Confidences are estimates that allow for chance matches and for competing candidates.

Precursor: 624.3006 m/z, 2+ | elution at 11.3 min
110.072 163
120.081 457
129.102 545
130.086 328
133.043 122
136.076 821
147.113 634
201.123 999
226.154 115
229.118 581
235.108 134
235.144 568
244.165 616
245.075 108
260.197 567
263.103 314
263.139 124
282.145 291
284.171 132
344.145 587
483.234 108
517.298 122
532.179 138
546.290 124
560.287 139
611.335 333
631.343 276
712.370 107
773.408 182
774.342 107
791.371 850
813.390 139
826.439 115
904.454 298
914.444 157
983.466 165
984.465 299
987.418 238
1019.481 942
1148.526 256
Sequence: VEDIC[+57.0215]NEQIK
Confidence: almost certain
Monoisotopic mass: 1246.5864 Da; Share of listed intensity explained: 56%; Protein's organism: Saccharomyces cerevisiae; Precursor neutral mass: 1246.587 Da; Order not fixed by the main ion series: E7-Q8
Peak labels:
y1-H2O: 129.102
y1-NH3: 130.086
immonium C(cam): 133.043
y1: 147.113
a2: 201.123
b2: 229.118
internal ED: 245.075
y2: 260.197
b3: 344.145
y4: 517.298
internal C[+57.0215]NEQ: 532.179
y5: 631.343
y6-NH3: 774.342
y6: 791.371
y7: 904.454
y8: 1019.481
y9: 1148.526

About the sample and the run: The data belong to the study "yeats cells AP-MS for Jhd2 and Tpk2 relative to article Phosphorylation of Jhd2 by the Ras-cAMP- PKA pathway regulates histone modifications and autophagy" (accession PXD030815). Organism(s): Saccharomyces cerevisiae. Sample details: material: affinity-purified protein complexes from cell lysate; medium: YPD rich medium; time: grown to OD600 1.0; extract: anti-FLAG or IgG bead affinity purification, on-bead trypsin digest. Peptides were generated by digestion with trypsin. Mass spectrometer Q Exactive HF, fragmentation HCD.